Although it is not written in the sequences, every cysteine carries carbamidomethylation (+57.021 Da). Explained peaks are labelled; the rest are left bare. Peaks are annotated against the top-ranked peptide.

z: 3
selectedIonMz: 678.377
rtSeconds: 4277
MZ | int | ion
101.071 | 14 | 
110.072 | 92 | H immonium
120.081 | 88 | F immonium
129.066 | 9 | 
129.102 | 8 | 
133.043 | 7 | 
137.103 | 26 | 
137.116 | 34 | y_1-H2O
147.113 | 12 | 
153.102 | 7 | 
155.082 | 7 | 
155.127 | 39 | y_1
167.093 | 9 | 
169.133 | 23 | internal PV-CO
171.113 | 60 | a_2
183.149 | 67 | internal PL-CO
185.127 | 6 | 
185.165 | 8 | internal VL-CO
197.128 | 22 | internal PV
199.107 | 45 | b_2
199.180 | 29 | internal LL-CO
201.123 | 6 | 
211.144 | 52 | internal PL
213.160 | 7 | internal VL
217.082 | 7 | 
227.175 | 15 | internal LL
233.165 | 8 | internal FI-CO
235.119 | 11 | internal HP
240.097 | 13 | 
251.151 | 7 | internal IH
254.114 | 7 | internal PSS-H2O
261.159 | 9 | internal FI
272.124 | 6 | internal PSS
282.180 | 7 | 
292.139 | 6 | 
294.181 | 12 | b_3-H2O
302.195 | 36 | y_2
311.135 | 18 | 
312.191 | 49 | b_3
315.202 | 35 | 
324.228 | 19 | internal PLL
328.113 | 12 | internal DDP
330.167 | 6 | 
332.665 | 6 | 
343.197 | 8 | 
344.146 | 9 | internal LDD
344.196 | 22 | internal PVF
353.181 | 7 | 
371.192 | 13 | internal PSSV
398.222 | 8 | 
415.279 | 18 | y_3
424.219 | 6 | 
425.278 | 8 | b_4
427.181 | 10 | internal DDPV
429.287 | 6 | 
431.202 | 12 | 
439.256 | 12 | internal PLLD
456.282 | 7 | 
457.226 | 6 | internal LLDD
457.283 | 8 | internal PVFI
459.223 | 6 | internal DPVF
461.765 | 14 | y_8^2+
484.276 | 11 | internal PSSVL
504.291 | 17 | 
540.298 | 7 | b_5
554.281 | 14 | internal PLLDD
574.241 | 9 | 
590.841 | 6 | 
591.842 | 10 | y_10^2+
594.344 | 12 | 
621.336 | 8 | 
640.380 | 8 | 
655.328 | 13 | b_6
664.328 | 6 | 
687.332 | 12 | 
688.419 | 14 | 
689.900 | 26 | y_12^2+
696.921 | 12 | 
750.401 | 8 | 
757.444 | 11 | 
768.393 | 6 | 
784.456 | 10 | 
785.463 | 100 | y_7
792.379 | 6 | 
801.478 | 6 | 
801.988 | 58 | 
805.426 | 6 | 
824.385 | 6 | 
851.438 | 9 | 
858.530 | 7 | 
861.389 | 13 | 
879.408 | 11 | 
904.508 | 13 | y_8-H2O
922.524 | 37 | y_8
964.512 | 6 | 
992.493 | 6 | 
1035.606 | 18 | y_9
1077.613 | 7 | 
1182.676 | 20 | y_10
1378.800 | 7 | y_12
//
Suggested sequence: TPLLDDPVFIHPSSVLFK(+8.01) (prob. 99%)
Modifications: a heavy SILAC label on K18
Molecular formula: C91[13C]6H149N19[15N]2O26
Theoretical neutral mass: 2032.1125 Da
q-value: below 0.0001
Protein match: Probable ATP-dependent RNA helicase DHX37 (DHX37, Q8IY37)
Position in protein: 957-974
Observed mass: 2032.109 Da
Stretches of unproven order: T1-P2, P7-V8, P12-V15

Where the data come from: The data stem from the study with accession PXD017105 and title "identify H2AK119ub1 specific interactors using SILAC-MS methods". The analysed material came from Homo sapiens. Experimental condition: strain: HEK293T; material: nuclear extract pull-down; extract: mononucleosome pull-down, in-gel digest; bait: H2AK119ub1 mononucleosome and unmodified H2A mononucleosome mixed. Protease for the digest: trypsin. Spectra were recorded on Q Exactive using HCD fragmentation.